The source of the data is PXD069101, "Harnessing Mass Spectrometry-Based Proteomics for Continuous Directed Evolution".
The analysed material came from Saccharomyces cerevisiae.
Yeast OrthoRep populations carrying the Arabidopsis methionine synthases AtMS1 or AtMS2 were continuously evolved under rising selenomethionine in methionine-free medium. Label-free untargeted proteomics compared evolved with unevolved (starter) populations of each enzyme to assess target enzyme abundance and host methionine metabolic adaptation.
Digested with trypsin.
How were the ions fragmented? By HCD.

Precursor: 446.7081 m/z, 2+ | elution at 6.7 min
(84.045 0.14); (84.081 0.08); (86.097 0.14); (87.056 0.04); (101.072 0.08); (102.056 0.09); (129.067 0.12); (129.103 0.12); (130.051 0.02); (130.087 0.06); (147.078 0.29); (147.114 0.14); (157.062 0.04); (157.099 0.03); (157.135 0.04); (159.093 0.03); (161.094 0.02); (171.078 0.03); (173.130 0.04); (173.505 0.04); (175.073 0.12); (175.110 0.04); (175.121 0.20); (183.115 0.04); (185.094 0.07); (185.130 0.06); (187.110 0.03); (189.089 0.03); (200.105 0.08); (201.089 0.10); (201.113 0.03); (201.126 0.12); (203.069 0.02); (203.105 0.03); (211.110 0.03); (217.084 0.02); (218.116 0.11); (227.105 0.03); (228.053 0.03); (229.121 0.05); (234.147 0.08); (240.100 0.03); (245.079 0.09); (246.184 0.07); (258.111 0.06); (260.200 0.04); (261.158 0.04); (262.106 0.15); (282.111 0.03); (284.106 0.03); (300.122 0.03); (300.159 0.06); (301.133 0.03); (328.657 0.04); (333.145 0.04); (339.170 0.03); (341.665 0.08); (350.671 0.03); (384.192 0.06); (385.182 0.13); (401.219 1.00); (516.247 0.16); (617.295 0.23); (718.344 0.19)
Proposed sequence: SSTTDPER [0.99]
Theoretical neutral mass: 891.3934 Da
Error: +9.2 ppm
Matched intensity: 52%
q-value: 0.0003
Species: Saccharomyces cerevisiae
Precursor neutral mass: 891.402 Da
Order not shown by the fragments: P6-E7
Assigned peaks: 84.045 is E-H2O immonium, 102.056 is E immonium, 147.078 is a2, 157.062 is b2-H2O, 161.094 is int. ST-CO, 171.078 is int. ST-H2O, 175.073 is b2, 175.110 is int. TT-CO, 175.121 is y1, 185.094 is int. TT-H2O, 189.089 is int. ST, 203.105 is int. TT, 217.084 is int. TD, 227.105 is int. PE, 258.111 is b3-H2O, 350.671 is y6-H2O²⁺, 384.192 is y3-NH3, 401.219 is y3, 516.247 is y4, 617.295 is y5, 718.344 is y6